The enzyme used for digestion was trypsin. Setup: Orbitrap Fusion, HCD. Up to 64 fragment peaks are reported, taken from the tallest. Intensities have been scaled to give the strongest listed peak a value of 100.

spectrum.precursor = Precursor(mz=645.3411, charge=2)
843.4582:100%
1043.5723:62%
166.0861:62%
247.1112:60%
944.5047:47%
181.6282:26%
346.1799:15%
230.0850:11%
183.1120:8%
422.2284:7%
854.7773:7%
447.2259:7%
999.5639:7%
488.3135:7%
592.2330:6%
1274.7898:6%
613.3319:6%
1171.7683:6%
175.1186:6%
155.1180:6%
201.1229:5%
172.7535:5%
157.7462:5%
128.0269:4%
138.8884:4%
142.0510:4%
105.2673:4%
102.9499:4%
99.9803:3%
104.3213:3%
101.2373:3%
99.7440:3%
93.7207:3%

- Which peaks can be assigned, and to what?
  175.1186  y1 +R
488.3135  y4 +VIT
843.4582  y7 +PEE
422.2284  y7++
944.5047  y8 +T
1043.5723  y9 +V
247.1112  b2 +VM[Oxidation]
346.1799  b3 +V
447.2259  b4 +T
183.1120  b2-CH4SO
201.1229  internal VT

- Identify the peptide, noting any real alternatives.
  VM[Oxidation]VTPEEVITR (99%)